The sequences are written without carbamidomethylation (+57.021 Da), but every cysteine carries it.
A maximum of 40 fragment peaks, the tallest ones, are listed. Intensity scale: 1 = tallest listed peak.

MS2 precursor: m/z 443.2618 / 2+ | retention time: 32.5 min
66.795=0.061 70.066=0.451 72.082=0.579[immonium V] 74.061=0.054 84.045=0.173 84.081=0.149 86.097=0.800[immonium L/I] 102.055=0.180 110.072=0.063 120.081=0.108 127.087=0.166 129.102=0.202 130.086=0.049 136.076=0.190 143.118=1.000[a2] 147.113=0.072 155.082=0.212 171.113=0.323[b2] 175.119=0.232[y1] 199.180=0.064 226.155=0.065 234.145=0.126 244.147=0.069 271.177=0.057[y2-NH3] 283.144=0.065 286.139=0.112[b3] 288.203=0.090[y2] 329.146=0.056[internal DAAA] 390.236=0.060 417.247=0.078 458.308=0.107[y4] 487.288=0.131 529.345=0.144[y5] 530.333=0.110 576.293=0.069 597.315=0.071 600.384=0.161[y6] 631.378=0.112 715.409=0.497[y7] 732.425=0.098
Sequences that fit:
- AVDAAAVIR	99%
PTMs: none | Elemental formula: C38H68N12O12 | Calculated mass: 884.5080 Da | Cleavages seen: 6 of 8 | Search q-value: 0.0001 | Neutral mass: 884.509 Da

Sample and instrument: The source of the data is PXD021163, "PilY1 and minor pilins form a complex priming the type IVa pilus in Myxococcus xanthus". The material is from Myxococcus xanthus DK 1622. Sample details: strain: DK1622 derivative. Digestion of the proteins employed trypsin. Instrument | Q Exactive.